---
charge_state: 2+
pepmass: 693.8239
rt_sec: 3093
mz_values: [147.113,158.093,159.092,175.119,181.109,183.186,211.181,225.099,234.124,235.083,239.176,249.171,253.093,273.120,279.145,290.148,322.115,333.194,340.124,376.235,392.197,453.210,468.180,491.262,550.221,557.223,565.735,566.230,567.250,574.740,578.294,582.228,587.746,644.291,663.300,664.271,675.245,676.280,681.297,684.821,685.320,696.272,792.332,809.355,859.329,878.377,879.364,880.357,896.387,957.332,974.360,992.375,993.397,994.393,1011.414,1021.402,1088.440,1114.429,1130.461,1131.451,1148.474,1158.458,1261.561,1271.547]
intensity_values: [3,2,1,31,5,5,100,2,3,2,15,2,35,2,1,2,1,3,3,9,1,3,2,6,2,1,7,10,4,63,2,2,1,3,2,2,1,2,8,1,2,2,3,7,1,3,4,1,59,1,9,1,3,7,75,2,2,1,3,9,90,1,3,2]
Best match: [+26.0157]-VIHDSQNNYDR [high, 85%]
PTMs: an acetaldehyde adduct on the N-terminus | Calculated mass: 1385.6324 Da | Precursor mass error: +0.6 ppm | Intensity explained: 90% | Protein: Vitellogenin (VG, Q27309) | Protein positions: 156-166 | Protein's organism: Bombyx mori
Assignments: 158.093 y1-NH3; 175.119 y1; 211.181 a2; 225.099 internal-HD-CO; 239.176 b2; 253.093 internal-HD; 273.120 y2-NH3; 290.148 y2; 322.115 internal-HDS-H2O; 340.124 internal-HDS; 376.235 b3; 453.210 y3; 491.262 b4; 550.221 y4-NH3; 565.735 y9-H2O 2+; 566.230 y9-NH3 2+; 567.250 y4; 574.740 y9 2+; 578.294 b5; 664.271 y5-NH3; 681.297 y5; 684.821 prec-H2O 2+; 792.332 y6-NH3; 809.355 y6; 878.377 y7-H2O; 879.364 y7-NH3; 896.387 y7; 993.397 y8-H2O; 994.393 y8-NH3; 1011.414 y8; 1130.461 y9-H2O; 1131.451 y9-NH3; 1148.474 y9; 1261.561 y10

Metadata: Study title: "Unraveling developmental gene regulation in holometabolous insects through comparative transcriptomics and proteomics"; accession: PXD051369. The origin of the sample is Bombyx mori. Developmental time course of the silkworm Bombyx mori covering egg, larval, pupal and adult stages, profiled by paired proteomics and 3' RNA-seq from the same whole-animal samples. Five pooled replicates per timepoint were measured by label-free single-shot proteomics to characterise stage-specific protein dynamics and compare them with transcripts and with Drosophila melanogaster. Proteins were subjected to digestion with trypsin. Peptides were fragmented with HCD and the spectra were recorded on Orbitrap Exploris 480.